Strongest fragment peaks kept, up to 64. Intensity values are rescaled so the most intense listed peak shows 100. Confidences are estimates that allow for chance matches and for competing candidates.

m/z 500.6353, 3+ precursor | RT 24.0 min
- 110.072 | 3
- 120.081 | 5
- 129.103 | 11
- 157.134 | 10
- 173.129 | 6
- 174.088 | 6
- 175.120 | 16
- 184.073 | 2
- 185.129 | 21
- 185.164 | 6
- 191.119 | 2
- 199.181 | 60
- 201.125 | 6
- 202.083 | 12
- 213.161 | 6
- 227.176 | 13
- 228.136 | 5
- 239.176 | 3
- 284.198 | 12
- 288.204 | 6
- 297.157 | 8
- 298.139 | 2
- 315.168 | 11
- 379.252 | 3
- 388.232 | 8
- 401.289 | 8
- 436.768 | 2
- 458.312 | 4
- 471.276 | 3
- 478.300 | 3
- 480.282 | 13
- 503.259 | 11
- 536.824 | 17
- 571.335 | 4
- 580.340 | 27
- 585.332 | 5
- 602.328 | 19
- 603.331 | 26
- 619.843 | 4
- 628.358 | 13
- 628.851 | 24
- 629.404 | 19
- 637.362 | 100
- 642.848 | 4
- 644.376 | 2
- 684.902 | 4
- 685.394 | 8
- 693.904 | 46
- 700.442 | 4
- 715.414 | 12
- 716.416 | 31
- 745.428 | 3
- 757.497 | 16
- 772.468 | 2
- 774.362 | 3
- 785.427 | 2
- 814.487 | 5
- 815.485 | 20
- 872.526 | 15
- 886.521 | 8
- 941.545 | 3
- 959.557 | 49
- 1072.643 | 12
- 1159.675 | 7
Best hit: IINSLSDKEVILR - 99%
Modifications: none; Monoisotopic mass: 1498.8719 Da; Cleavages seen: 11 of 12; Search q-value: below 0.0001; Protein's organism: Methanococcus maripaludis; Order taken from the database: E9-V10
Annotation:
* 637.362 = y11++
* 199.181 = a2+
* 959.557 = y8+
* 693.904 = y12++
* 580.340 = y10++
* 628.851 = y11-NH3++
* 629.404 = y5+
* 536.824 = y9++
* 175.120 = y1+
* 757.497 = y6+
* 872.526 = y7+
* 480.282 = y8++
* 227.176 = b2+
* 202.083 = internal NS
* 1072.643 = y9+
* 315.168 = internal INS
* 401.289 = y3+
* 297.157 = internal INS-H2O
* 685.394 = y12-NH3++
* 1159.675 = y10+
* 185.164 = internal VI-CO
* 288.204 = y2+
* 174.088 = internal NS-CO
* 213.161 = internal VI
* 201.125 = internal SL
* 173.129 = internal SL-CO
* 228.136 = internal IN
* 684.902 = y12-H2O++
* 571.335 = y10-H2O++
* 941.545 = y8-H2O+
* 379.252 = y6++
* 471.276 = y8-H2O++
* 184.073 = internal NS-H2O
* 436.768 = y7++
Another precursor seems to contribute: LAVLVDGGVR (2+, m/z 499.81): b2+ 185.129, b3+ 284.198, y4+ 388.232, y5+ 503.259, y6+ 602.328, y7+ 715.414, y8+ 814.487

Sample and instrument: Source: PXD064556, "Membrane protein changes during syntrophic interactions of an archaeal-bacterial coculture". Organisms in this study: Nitratidesulfovibrio vulgaris str. Hildenborough and Methanococcus maripaludis S2. The sample: material: whole cells; medium: CCMA medium, anaerobic, 37 °C; time: stationary phase. The protein sample was treated with trypsin for digestion. MS/MS on Orbitrap Exploris 480, fragmentation by HCD.